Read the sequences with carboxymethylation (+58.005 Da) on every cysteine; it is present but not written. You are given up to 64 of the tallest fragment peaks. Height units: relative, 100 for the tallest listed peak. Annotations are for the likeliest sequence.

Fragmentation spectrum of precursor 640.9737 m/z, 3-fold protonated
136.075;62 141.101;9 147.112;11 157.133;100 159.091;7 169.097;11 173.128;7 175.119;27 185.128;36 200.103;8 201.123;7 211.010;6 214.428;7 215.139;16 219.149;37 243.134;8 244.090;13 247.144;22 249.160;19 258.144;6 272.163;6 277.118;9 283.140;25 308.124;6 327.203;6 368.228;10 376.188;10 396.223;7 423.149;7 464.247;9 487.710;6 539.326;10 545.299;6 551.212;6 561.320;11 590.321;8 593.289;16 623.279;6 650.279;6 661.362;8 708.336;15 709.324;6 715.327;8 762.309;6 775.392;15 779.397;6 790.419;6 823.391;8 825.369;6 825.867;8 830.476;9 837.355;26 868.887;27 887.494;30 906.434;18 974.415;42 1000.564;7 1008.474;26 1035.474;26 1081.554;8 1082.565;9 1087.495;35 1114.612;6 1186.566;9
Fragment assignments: 136.075 imm(Y); 157.133 a_2+; 173.128 int(LS-CO); 175.119 y_1+; 185.128 b_2+; 201.123 int(LS); 244.090 int(DQ); 258.144 int(LSG); 272.163 b_3+; 308.124 int(SGY); 423.149 int(SGYD); 464.247 y_4+; 487.710 y_8++; 593.289 y_5+; 715.327 y_12++; 825.369 y_14++; 825.867 y_14++ iso1; 837.355 y_7+; 868.887 y_15++; 974.415 y_8+; 1087.495 y_9+; 1186.566 y_10+
Sequence: ALSGYDQVLHEDETTSR (confident, 99%)
PTMs: none
Error: +6.8 ppm
Matched intensity: 49%
Source protein: Guanine nucleotide-binding protein G(o) subunit alpha (GNAO1, U3FYF4)
Taxon: Callithrix jacchus
Precursor neutral mass: 1919.899 Da
Order taken from the database: A1-L2, G4-Y5, D6-Q7, E11-D12, T14-S16

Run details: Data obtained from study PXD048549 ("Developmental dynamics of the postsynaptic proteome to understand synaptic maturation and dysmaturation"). Species in the dataset: Callithrix jacchus and Mus musculus. Sample conditions: health: normal; time: adult; extract: postsynaptic density fraction. Protein digestion was performed with trypsin. The instrument was Q Exactive HF-X, and the fragmentation method was HCD.